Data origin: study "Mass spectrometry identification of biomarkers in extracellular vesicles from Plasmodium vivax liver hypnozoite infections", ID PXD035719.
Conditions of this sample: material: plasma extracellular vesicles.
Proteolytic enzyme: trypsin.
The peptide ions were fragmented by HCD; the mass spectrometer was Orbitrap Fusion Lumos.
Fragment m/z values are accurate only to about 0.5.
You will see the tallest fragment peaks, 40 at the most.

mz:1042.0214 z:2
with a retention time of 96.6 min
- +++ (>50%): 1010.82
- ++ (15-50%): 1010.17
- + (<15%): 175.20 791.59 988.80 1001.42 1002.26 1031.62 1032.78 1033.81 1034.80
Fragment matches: -
Candidate: no peptide assigned
Neutral mass: 2082.028 Da